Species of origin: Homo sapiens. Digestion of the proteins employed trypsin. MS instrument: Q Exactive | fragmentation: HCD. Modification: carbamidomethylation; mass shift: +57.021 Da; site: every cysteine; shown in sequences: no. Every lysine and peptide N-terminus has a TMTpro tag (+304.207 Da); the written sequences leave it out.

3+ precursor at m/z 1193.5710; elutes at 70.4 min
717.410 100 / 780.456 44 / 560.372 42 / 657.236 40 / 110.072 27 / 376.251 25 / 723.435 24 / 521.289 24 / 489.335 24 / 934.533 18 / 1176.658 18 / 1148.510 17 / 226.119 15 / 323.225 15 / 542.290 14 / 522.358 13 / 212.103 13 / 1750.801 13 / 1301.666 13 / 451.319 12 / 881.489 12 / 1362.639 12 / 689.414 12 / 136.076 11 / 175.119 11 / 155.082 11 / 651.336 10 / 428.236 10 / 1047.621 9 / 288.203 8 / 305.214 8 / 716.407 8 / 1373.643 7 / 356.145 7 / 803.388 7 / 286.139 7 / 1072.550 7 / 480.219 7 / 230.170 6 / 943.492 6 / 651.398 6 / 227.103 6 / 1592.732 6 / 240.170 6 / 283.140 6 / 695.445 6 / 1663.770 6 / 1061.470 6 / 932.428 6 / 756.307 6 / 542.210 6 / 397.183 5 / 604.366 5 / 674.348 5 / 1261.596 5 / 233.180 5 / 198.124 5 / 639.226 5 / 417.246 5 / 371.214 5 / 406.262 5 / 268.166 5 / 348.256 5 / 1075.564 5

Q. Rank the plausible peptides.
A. TDPVPEEGEDVAATISATETLSEEEQEELR, 99%

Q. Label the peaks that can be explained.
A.
175.119 y1
286.139 int. DVA
288.203 y2
305.214 cleaved tag
356.145 int. PEE
406.262 b1
417.246 y3
521.289 b2
542.210 int. PEEGE
657.236 int. PEEGED
674.348 y5
689.414 a4
717.410 b4
803.388 y6
932.428 y7
1061.470 y8
1072.550 b7
1148.510 y9
1261.596 y10
1362.639 y11
1373.643 b10
1592.732 y13
1663.770 y14
1750.801 y15

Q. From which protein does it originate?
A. Tumor protein D52 (TPD52, P55327), residues 51 to 80.

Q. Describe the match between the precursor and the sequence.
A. Referenced to the computed m/z of 1193.5729, the error is -1.6 ppm.